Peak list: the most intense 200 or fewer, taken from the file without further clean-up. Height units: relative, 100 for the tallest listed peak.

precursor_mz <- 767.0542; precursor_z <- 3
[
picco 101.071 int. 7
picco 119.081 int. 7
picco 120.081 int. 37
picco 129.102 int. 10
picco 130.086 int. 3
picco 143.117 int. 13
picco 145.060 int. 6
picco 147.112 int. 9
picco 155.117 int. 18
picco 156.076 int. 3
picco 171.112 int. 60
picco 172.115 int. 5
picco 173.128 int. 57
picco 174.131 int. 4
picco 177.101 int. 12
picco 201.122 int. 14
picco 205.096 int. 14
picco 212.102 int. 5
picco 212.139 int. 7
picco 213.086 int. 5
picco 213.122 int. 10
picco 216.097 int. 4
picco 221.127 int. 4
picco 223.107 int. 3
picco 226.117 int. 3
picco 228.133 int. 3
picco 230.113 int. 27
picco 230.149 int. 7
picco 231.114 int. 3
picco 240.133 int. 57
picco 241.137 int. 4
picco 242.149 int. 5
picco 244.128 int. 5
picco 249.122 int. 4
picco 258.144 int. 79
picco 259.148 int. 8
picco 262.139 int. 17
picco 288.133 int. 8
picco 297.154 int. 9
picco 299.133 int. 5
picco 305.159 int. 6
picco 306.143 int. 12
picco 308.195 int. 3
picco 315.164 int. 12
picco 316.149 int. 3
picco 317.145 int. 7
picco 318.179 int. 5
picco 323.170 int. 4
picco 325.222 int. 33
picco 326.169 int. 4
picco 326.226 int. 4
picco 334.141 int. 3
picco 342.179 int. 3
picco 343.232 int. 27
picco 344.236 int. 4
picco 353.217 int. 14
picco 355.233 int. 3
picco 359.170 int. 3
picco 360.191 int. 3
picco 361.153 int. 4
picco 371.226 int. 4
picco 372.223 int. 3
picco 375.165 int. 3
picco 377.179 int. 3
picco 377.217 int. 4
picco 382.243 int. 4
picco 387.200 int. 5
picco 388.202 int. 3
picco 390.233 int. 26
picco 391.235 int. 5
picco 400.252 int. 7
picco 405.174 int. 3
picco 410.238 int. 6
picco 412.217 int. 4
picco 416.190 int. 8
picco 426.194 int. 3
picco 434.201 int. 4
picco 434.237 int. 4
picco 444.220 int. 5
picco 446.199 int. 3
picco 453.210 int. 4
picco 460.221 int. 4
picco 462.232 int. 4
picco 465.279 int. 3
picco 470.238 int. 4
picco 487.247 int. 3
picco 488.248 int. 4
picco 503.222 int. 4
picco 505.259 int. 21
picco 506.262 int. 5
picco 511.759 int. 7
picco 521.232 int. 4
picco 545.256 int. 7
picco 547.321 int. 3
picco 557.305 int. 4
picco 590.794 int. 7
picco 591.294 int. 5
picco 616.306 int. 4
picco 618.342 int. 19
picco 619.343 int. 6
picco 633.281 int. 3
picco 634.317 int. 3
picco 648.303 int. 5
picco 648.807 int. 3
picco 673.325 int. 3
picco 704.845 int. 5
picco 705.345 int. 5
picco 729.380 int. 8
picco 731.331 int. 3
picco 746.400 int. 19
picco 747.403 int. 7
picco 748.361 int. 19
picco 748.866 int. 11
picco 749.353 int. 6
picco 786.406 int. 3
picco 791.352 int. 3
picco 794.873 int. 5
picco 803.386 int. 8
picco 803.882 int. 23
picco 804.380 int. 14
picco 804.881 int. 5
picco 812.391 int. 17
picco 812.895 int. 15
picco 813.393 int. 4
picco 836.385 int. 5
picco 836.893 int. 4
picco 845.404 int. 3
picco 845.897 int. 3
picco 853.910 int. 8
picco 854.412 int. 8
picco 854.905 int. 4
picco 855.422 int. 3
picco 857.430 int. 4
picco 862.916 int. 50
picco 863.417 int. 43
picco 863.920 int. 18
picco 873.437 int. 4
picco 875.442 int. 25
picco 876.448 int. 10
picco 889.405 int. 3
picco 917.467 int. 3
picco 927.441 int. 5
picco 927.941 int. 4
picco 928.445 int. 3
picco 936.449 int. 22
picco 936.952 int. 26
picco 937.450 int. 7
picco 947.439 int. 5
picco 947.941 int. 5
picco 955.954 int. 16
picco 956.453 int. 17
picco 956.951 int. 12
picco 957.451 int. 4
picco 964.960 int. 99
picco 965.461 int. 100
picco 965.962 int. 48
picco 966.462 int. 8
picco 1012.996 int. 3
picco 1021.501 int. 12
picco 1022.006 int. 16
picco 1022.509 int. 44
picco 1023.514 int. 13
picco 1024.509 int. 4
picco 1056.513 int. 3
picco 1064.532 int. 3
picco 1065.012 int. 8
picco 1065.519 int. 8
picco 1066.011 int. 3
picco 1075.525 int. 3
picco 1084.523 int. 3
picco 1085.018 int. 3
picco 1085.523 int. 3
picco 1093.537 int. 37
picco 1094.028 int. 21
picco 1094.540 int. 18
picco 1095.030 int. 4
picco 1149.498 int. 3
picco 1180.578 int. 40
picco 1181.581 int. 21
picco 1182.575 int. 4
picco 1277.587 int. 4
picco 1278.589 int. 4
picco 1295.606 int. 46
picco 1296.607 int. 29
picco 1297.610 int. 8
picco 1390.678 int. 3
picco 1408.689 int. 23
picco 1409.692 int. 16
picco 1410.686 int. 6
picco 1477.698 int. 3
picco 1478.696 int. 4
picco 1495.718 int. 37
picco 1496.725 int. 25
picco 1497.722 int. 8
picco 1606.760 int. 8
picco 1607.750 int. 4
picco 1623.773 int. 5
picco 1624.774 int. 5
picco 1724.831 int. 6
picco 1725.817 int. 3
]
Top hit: LGSIGFTQSLDSAFEQLDKDK
Posterior probability: 0.99
PTMs: none
Elemental formula: C101H159N25O36
Error: +1.2 ppm
Intensity explained: 85%
Cleavages seen: 19 of 20
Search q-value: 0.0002
Protein: Calcium-binding protein LPS1-alpha-like (LOC116299632, A0A6P8IDD9)
Cleavage: one end was not made by the enzyme
Identified fragments: 965.46 [y17²⁺ M+1], 964.96 [y17²⁺], 258.14 [b3], 171.11 [b2], 240.13 [b3-H2O], 173.13 [int(SI-CO)], 862.92 [y15²⁺], 965.96 [y17²⁺ M+2], 1295.61 [y11], 1022.51 [y8], 863.42 [y15²⁺ M+1], 1180.58 [y10], 120.08 [immonium F], 1495.72 [y13], 1093.54 [y9], 1296.61 [y11 M+1], 343.23 [a4], 230.11 [int(TQ)], 390.23 [y3], 936.95 [y16²⁺ M+1], 1496.73 [y13 M+1], 875.44 [y7], 803.88 [y14-NH3²⁺], 1408.69 [y12], 936.45 [y16²⁺], 505.26 [y4], 1181.58 [y10 M+1], 746.40 [y6], 618.34 [y5], 748.36 [y13²⁺], 863.92 [y15²⁺ M+2], 1094.54 [y9 M+1], 262.14 [y2], 812.39 [y14²⁺], 956.45 [y17-H2O²⁺ M+1], 955.95 [y17-H2O²⁺], 1409.69 [y12 M+1], 1022.01 [y18²⁺ M+1], 812.90 [y14²⁺ M+1], 353.22 [b4-H2O], 804.38 [y14-NH3²⁺ M+1], 205.10 [int(GF)], 201.12 [int(SI)], 1023.51 [y8 M+1], 143.12 [a2], 315.16 [int(GSIG)], 177.10 [int(GF-CO)], 956.95 [y17-H2O²⁺ M+2], 306.14 [int(GFT)], 1021.50 [y18²⁺], 748.87 [y13²⁺ M+1], 876.45 [y7 M+1], 129.10 [y1-H2O], 147.11 [y1], 966.46 [y17²⁺ M+3], 1497.72 [y13 M+2], 1606.76 [y14-NH3], 853.91 [y15-H2O²⁺], 854.41 [y15-H2O²⁺ M+1], 259.15 [b3 M+1], 288.13 [int(GFT-H2O)], 1065.52 [y19²⁺ M+1], 1065.01 [y19²⁺], 803.39 [y14-H2O²⁺], 1297.61 [y11 M+2], 729.38 [y6-NH3], 590.79 [y10²⁺], 937.45 [y16²⁺ M+2], 317.15 [int(TQS)], 511.76 [y8²⁺], 101.07 [immonium Q], 747.40 [y6 M+1], 230.15 [a3], 410.24 [b5-H2O], 1724.83 [y15], 145.06 [int(GS)], 1410.69 [y12 M+2], 619.34 [y5 M+1], 648.30 [y11²⁺], 506.26 [y4 M+1], 242.15 [int(QL)], 391.24 [y3 M+1], 591.29 [y10²⁺ M+1], 244.13 [y2-H2O], 804.88 [y14-NH3²⁺ M+2], 927.44 [y16-H2O²⁺], 299.13 [int(TQS-H2O)], 318.18 [int(IGF)], 172.12 [b2 M+1], 704.85 [y12²⁺], 1624.77 [y14 M+1], 212.10 [int(TQ-H2O)], 1623.77 [y14], 705.35 [y12²⁺ M+1], 1607.75 [y14-NH3 M+1], 1278.59 [y11-NH3], 927.94 [y16-H2O²⁺ M+1], 1024.51 [y8 M+2], 857.43 [y7-H2O], 557.31 [b6-H2O], 174.13 [int(SI-CO) M+1], 241.14 [b3-H2O M+1], 216.10 [int(QS)], 344.24 [a4 M+1], 371.23 [b4], 1478.70 [y13-NH3], 957.45 [y17-H2O²⁺ M+3], 434.20 [int(GFTQ)], 249.12 [int(FT)], 221.13 [int(FT-CO)], 813.39 [y14²⁺ M+2], 1182.58 [y10 M+2], 1277.59 [y11-H2O], 873.44 [b9-H2O], 130.09 [y1-NH3], 1085.02 [y20-H2O²⁺ M+1], 1477.70 [y13-H2O], 487.25 [y4-H2O], 928.45 [y16-H2O²⁺ M+2], 1056.51 [y19-NH3²⁺], 1084.52 [y20-H2O²⁺], 359.17 [int(FTQ-H2O)], 231.11 [int(TQ) M+1], 1085.52 [y20-H2O²⁺ M+2], 405.17 [int(FEQ)], 648.81 [y11²⁺ M+1], 786.41 [b8-H2O], 316.15 [int(SLD)], 377.18 [int(FTQ)], 372.22 [y3-H2O], 1013.00 [y18-NH3²⁺], 1390.68 [y12-H2O]

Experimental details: The sample under study is from Actinia fragacea. Sample details: extract: SDT buffer protein extract, trypsin digest. Digestion of the proteins employed trypsin. Instrument of acquisition: Q Exactive HF.